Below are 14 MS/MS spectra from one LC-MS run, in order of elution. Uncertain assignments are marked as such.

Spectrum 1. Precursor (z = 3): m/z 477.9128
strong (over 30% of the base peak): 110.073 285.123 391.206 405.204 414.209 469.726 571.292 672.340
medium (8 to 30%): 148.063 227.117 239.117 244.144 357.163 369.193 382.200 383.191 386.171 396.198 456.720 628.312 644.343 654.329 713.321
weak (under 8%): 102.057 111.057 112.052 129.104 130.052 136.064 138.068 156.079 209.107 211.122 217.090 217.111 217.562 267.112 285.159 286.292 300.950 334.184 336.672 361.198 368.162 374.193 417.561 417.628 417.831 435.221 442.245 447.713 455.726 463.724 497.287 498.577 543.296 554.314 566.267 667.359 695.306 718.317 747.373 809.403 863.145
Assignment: none found

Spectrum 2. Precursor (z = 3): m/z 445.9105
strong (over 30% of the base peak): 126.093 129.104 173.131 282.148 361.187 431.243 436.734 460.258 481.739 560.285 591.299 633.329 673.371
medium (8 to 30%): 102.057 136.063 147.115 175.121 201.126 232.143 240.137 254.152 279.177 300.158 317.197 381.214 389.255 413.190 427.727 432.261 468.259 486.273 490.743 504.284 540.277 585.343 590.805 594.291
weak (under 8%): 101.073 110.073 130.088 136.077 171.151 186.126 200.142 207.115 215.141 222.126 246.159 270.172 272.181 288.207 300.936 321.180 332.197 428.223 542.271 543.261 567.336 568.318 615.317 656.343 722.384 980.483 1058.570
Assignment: unknown

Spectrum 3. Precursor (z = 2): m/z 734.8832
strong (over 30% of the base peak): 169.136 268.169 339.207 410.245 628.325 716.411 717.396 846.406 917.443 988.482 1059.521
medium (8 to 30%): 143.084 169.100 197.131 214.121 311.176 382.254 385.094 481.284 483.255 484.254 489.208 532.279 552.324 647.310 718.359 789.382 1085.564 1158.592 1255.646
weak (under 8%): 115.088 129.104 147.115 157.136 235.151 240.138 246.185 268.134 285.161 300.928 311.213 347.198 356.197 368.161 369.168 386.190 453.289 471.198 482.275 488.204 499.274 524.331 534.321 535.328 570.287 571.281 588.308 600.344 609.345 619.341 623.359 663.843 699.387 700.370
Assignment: AAAPVAAAGAADGGAAEK [very strong]
Modified residues: none; Mass error: +13.7 ppm; Bond coverage: 12 of 17; Specificity: one end was not made by the enzyme
Identified fragments: 846.406 y10; 1059.521 y13; 917.443 y11; 988.482 y12; 628.325 y15²⁺; 268.169 int. APV; 410.245 b5; 339.207 int. AAPV; 169.136 int. PV-CO; 197.131 int. PV; 481.284 b6; 143.084 b2; 532.279 y6; 1255.646 y15; 789.382 y9; 552.324 b7; 169.100 int. AP; 214.121 b3; 647.310 y7; 311.176 b4; 1158.592 y14; 453.289 a6; 115.088 a2; 147.115 y1; 663.843 y16²⁺; 623.359 b8; 386.190 y9-H2O²⁺; 129.104 y1-H2O; 347.198 y3; 240.138 int. AAP; 571.281 y14-NH3²⁺

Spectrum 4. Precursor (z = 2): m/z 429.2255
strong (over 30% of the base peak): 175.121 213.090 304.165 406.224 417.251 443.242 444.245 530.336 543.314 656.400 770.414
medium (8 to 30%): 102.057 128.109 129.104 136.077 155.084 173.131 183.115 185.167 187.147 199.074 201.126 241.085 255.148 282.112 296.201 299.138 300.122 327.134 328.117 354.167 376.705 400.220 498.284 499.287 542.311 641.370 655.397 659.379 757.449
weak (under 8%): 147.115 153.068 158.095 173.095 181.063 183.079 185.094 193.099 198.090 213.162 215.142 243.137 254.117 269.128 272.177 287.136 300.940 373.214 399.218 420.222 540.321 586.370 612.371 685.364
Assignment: N(-nh3)TELLER [moderate]
Identified fragments: 530.336 y4; 417.251 y3; 175.121 y1; 304.165 y2; 641.370 y5-H2O; 300.122 a3; 659.379 y5; 328.117 b3; 400.220 y3-NH3; 199.074 b2; 102.057 imm. E; 181.063 b2-H2O; 158.095 y1-NH3; 287.136 y2-NH3; 420.222 p-H2O²⁺

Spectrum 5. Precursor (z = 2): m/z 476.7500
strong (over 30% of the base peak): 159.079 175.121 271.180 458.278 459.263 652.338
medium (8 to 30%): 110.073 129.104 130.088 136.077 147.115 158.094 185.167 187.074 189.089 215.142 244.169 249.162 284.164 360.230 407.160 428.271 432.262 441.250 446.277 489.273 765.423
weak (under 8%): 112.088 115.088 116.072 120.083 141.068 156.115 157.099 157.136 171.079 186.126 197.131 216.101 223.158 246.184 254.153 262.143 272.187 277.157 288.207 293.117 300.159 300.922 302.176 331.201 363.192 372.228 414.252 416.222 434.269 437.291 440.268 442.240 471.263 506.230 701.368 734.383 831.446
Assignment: DAIYENVK at M+1 [very strong]
Modified residues: none; Bond coverage: 6 of 7
Identified fragments: 652.338 y5; 159.079 a2; 136.077 imm. Y; 187.074 b2; 129.104 y1-H2O; 147.115 y1; 489.273 y4; 765.423 y6; 407.160 int. YEN; 360.230 y3; 130.088 y1-NH3; 246.184 y2; 300.159 b3; 506.230 int. YENV; 471.263 y4-H2O

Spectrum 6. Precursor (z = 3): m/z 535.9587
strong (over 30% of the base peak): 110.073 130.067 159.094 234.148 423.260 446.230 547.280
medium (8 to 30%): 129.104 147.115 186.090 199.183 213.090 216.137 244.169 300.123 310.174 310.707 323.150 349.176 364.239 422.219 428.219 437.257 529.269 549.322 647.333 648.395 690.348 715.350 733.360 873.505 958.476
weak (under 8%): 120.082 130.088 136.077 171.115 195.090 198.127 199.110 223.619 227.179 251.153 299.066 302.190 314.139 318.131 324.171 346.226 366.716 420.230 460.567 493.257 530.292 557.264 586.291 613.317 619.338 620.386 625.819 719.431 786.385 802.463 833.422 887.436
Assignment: LLHGQVAT(-h2o)AWTPDSK [moderate]
Identified fragments: 234.148 y2; 446.230 y4; 159.094 imm. W; 110.073 imm. H; 547.280 y5; 199.183 a2; 129.104 y1-H2O; 549.322 b5; 733.360 y6; 364.239 b3; 873.505 b9; 147.115 y1; 648.395 b6; 216.137 y2-H2O; 213.090 int. PD; 690.348 y13²⁺; 715.350 y6-H2O; 437.257 b9²⁺; 186.090 int. GQ; 349.176 y3; 958.476 y9; 323.150 int. HGQ; 422.219 int. HGQV; 300.123 int. PDS; 428.219 y4-H2O; 130.088 y1-NH3; 719.431 b7; 227.179 b2; 195.090 int. HG; 314.139 int. TPD; 887.436 y8; 346.226 b3-H2O; 530.292 b10²⁺; 251.153 int. LH; 460.567 y13³⁺; 786.385 y7-H2O; 223.619 y4²⁺; 199.110 int. TP; 171.115 int. VA; 802.463 b8

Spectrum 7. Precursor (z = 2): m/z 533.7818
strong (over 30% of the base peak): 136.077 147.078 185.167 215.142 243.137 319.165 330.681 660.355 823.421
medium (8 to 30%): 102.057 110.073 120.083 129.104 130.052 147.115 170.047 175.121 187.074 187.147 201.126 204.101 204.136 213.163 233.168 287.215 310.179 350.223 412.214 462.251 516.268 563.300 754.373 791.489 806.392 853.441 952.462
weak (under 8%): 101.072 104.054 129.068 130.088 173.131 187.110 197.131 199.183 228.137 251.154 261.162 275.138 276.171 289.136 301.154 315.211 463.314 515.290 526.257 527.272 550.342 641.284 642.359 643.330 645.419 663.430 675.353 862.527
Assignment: LEYPTWTR at M+1 [very strong]
Modified residues: none; Bond coverage: 7 of 7
Identified fragments: 660.355 y5; 243.137 b2; 215.142 a2; 136.077 imm. Y; 823.421 y6; 330.681 y5²⁺; 175.121 y1; 563.300 y4; 952.462 y7; 806.392 y6-NH3; 412.214 y6²⁺; 462.251 y3; 102.057 imm. E; 643.330 y5-NH3; 276.171 y2

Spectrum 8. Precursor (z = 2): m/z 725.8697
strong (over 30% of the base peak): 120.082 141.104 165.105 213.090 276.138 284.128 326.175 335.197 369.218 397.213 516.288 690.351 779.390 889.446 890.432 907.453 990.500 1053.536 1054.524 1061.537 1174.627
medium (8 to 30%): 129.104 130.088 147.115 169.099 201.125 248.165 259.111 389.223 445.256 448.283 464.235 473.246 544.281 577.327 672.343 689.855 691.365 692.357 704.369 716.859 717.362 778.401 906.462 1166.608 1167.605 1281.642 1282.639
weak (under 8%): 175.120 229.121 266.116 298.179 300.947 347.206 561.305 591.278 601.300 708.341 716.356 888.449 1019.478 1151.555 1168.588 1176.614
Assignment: APDLFQSN(deam)EISTK [very strong]
Modified residues: deamidation on N8; Mass error: +18.0 ppm; Bond coverage: 12 of 12
Identified fragments: 284.128 b3; 276.138 int. FQ; 1054.524 y9; 120.082 imm. F; 779.390 y7; 335.197 y3; 213.090 int. PD; 369.218 a4; 690.351 y12²⁺; 397.213 b4; 889.446 y8-H2O; 326.175 int. PDL; 141.104 a2; 907.453 y8; 890.432 y8-NH3; 516.288 a5; 1282.639 y11; 448.283 y4; 389.223 int. LFQ; 692.357 y6; 577.327 y5; 544.281 b5; 169.099 b2; 147.115 y1; 248.165 y2; 1167.605 y10; 717.362 p-H2O²⁺ iso1; 716.859 p-H2O²⁺; 473.246 int. PDLF; 672.343 b6; 129.104 y1-H2O; 201.125 int. IS; 130.088 y1-NH3; 229.121 int. DL; 266.116 b3-H2O

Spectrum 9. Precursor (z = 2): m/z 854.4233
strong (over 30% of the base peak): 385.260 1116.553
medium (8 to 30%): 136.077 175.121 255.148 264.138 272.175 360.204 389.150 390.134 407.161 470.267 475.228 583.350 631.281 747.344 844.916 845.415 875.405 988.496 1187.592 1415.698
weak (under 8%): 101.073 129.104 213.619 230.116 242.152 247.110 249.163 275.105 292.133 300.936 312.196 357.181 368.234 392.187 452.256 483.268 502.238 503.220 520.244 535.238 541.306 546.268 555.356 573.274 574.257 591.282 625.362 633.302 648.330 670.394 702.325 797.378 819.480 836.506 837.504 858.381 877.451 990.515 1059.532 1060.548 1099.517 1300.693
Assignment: QYDLAGALQNSADANR at M+1 [very strong]
Modified residues: none; Bond coverage: 13 of 15
Identified fragments: 1116.553 y11; 1187.592 y12; 845.415 p-NH3²⁺; 988.496 y9; 844.916 p-H2O²⁺; 875.405 y8; 407.161 b3; 360.204 y3; 747.344 y7; 264.138 a2; 475.228 y4; 175.121 y1; 390.134 b3-NH3; 631.281 b6-NH3; 1415.698 y14; 136.077 imm. Y; 389.150 b3-H2O; 503.220 b4-NH3; 1059.532 y10; 292.133 b2; 574.257 b5-NH3; 633.302 y6; 502.238 b4-H2O; 546.268 y5; 357.181 int. DLAG; 520.244 b4; 858.381 y8-NH3; 275.105 b2-NH3; 573.274 b5-H2O; 101.073 a1; 591.282 b5; 702.325 b7-NH3; 1099.517 y11-NH3; 242.152 int. LQ; 392.187 int. YDL

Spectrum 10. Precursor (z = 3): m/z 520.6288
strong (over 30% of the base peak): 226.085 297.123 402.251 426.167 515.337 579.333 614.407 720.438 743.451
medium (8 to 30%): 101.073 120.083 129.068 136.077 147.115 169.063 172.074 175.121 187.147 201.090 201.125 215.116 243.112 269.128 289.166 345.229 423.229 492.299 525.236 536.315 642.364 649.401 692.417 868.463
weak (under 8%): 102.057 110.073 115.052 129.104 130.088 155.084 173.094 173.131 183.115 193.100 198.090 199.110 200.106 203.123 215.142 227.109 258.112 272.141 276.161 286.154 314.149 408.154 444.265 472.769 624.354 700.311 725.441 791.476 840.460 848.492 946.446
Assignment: SSLRPTPELSFAVR [very strong]
Modified residues: none; Mass error: +11.4 ppm; Bond coverage: 7 of 13; Specificity: one end was not made by the enzyme
Identified fragments: 579.333 y5; 868.463 b8; 175.121 y1; 120.083 imm. F; 492.299 y4; 642.364 b6; 692.417 y6; 345.229 y3; 102.057 imm. E; 624.354 b6-H2O; 444.265 b4

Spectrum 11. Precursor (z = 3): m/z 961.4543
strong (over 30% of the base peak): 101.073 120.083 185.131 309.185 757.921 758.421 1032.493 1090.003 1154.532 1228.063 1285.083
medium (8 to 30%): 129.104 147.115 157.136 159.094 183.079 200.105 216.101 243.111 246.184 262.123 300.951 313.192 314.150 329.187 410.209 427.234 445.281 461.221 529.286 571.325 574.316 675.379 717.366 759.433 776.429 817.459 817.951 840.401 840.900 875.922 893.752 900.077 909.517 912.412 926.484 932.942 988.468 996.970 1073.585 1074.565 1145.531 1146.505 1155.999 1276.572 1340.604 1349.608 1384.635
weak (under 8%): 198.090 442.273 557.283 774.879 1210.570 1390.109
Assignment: IAQNFEDAQNAMDRDEAWTTEAQVK at M+1 [very strong]
Modified residues: none; Bond coverage: 18 of 24
Identified fragments: 1154.532 y20²⁺; 758.421 y7-H2O; 1090.003 y19²⁺; 1228.063 y21²⁺; 1285.083 y22²⁺; 101.073 imm. Q; 120.083 imm. F; 1032.493 y18²⁺; 185.131 b2; 157.136 a2; 313.192 b3; 932.942 y16²⁺; 996.970 y17²⁺; 200.105 int. AQ; 243.111 int. QN; 445.281 y4; 776.429 y7; 1340.604 y23-NH3²⁺; 427.234 b4; 329.187 y6-H2O²⁺; 147.115 y1; 875.922 y15²⁺; 246.184 y2; 410.209 b4-NH3; 1276.572 y22-NH3²⁺; 840.900 y14²⁺ iso1; 675.379 y6; 717.366 y12²⁺; 314.150 int. AQN; 1384.635 y24²⁺; 129.104 y1-H2O; 840.401 y14²⁺; 988.468 y17-NH3²⁺; 159.094 imm. W; 262.123 int. NF; 461.221 int. AQNF; 557.283 b5-NH3; 774.879 y13²⁺

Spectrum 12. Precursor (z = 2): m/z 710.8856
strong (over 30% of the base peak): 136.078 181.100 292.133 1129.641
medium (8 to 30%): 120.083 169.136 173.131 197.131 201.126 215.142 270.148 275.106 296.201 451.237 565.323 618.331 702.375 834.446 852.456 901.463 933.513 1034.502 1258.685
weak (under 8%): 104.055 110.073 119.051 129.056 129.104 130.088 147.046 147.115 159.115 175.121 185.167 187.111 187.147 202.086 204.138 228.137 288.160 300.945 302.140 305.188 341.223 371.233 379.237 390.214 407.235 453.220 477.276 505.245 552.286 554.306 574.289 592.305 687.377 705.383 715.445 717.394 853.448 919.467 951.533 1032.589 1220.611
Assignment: no confident match

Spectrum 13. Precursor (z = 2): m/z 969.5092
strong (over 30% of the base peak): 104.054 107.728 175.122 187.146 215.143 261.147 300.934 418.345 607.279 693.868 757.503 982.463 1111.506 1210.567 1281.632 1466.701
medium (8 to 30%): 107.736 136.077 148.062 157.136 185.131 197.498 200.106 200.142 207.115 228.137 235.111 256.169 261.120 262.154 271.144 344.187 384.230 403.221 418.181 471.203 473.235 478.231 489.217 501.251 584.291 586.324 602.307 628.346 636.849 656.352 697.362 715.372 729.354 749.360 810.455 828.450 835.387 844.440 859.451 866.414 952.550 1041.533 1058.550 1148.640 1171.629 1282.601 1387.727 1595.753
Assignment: QAAITTEITEITGGM(ox)AALE at M+2 [strong]
Modified residues: oxidation on M15; Bond coverage: 12 of 18
Identified fragments: 261.147 y2; 104.054 imm. M; 607.279 y6; 586.324 b6; 715.372 b7; 200.106 b2; 384.230 b4; 828.450 b8; 271.144 b3; 1058.550 b10; 148.062 y1; 256.169 int. AAI; 344.187 int. TEI; 1171.629 b11; 1041.533 b10-NH3; 697.362 b7-H2O; 810.455 b8-H2O; 403.221 y4

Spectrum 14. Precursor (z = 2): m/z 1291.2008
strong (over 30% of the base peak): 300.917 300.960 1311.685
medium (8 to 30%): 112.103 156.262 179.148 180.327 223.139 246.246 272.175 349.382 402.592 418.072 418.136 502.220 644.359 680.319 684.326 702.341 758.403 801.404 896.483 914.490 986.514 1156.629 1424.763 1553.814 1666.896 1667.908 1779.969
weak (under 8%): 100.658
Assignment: VTDGESIVLIELPDIEVNPFQPR at M+1 [very strong]
Modified residues: none; Bond coverage: 11 of 22
Identified fragments: 1311.685 y11; 702.341 b7; 644.359 y5; 1553.814 y13; 272.175 y2; 1424.763 y12; 502.220 b5; 986.514 y8; 758.403 y6; 914.490 b9; 1667.908 y14 iso1; 684.326 b7-H2O; 1779.969 y15; 1156.629 b11; 1666.896 y14; 896.483 b9-H2O; 801.404 b8

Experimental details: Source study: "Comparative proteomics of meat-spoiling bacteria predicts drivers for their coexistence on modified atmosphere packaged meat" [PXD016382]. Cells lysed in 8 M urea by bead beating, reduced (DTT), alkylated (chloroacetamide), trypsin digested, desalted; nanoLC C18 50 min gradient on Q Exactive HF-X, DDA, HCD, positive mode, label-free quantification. Protein cleavage by trypsin. Spectra were acquired by HCD fragmentation; the instrument was Q Exactive HF-X.